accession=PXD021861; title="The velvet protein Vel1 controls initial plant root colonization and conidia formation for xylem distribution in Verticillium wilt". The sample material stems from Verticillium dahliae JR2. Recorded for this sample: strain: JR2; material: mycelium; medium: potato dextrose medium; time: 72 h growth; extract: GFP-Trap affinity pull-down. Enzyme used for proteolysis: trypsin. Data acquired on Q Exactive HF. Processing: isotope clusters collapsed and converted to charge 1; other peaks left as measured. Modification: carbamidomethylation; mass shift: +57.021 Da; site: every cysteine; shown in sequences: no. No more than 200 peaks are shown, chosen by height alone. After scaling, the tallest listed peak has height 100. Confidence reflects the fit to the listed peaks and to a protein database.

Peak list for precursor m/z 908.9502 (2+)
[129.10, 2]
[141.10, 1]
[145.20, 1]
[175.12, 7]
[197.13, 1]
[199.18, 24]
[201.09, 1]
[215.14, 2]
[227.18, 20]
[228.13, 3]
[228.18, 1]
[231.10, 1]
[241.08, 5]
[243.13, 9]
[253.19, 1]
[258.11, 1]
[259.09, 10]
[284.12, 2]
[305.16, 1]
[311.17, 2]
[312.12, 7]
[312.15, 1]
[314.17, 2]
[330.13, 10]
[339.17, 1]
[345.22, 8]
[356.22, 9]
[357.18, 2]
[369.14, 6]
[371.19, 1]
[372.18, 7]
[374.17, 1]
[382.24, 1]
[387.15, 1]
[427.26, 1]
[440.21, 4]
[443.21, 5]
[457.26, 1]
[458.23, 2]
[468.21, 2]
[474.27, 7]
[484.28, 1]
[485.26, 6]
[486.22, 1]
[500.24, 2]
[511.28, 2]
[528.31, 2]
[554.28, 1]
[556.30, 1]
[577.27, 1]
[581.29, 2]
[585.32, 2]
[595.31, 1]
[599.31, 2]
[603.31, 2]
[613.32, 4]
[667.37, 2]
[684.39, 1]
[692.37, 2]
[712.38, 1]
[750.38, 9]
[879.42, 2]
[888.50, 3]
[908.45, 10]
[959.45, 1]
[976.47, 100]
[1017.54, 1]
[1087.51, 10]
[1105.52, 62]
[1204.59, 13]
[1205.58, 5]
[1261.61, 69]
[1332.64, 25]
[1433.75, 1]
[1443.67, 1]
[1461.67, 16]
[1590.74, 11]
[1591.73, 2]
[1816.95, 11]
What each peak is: 175.12: y1 +R; 345.22: y3 +GI; 474.27: y4 +E; 603.31: y5 +E; 750.38: y6 +F; 879.42: y7 +E; 976.47: y8 +P; 1105.52: y9 +E; 1204.59: y10 +V; 1261.61: y11 +G; 1332.64: y12 +A; 1461.67: y13 +E; 1590.74: y14 +E; 227.18: b2 +LL; 356.22: b3 +E; 485.26: b4 +E; 556.30: b5 +A; 613.32: b6 +G; 712.38: b7 +V; 959.45: y8-17; 1087.51: y9-18; 1443.67: y13-18; 595.31: b6-18; 199.18: a2; 457.26: a4; 528.31: a5; 585.32: a6; 201.09: internal EA; 215.14: internal LE-28; 228.13: internal AGV; 231.10: internal EE-28; 241.08: internal EE-18; 243.13: internal LE; 258.11: internal EAG; 259.09: internal EE; 312.12: internal EEA-18; 330.13: internal EEA; 357.18: internal EAGV; 372.18: internal LEE; 374.17: internal PEF; 387.15: internal EEAG; 443.21: internal LEEA; 228.18: b2 13C; 1591.73: y14 13C
Interpretation: LLEEAGVEPEFEEGIR (very strong, 99%)
Monoisotopic mass: 1815.8891 Da
Precursor error: -1.8 ppm
Order not shown by the fragments: G14-I15